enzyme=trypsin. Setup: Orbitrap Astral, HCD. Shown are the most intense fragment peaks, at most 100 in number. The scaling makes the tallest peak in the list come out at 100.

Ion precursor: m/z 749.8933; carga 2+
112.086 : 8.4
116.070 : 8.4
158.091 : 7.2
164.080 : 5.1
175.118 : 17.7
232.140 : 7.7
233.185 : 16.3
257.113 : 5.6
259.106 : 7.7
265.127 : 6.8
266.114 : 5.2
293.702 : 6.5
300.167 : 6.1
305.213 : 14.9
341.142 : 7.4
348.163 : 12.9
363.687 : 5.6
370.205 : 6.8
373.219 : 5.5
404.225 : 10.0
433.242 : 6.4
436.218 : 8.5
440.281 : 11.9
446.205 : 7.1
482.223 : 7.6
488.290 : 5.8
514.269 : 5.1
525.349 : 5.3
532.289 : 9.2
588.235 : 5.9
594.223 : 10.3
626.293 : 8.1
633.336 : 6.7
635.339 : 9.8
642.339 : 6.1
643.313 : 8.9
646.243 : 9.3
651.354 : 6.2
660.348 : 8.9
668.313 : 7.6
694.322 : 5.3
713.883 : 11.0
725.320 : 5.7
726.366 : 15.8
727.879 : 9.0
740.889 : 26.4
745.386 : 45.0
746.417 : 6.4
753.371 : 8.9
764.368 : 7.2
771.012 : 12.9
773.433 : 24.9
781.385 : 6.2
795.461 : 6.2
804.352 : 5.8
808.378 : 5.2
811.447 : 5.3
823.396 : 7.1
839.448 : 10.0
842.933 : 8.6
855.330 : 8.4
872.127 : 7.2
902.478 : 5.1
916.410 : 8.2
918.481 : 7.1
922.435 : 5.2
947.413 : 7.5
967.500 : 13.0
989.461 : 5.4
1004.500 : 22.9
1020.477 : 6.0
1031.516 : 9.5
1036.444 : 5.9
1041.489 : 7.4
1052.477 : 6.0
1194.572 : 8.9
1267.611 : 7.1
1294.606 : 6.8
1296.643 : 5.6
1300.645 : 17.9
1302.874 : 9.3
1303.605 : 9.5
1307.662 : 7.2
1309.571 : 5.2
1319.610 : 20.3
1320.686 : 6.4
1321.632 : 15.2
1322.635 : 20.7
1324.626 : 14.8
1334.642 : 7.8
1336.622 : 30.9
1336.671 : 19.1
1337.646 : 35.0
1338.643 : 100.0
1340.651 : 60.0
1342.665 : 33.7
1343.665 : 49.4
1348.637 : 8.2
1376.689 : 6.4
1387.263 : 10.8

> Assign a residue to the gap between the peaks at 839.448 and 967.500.
A residue mass of 128.059, that of glutamine (Q), matches the observed gap of 128.052.

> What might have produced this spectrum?
[TMTpro]-YEELQQTAGR (99%)

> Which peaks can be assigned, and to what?
112.086,immonium R-NH3
158.091,y1-NH3
175.118,y1
232.140,y2
404.225,y4
440.281,a1
514.269,y5-H2O
532.289,y5
642.339,y6-H2O
643.313,y6-NH3
660.348,y6
726.366,b3
740.889,precursor-H2O++
773.433,y7
839.448,b4
902.478,y8
967.500,b5
1031.516,y9
1307.662,b9-NH3

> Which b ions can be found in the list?
b3, b4 and b5.

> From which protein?
Keratin, type II cytoskeletal 5 (KRT5, P13647), residues 365 to 374.

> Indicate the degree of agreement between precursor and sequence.
Expected m/z 749.8947; deviation -1.8 ppm.

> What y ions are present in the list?
y1, y2, y4, y5, y6, y7, y8 and y9.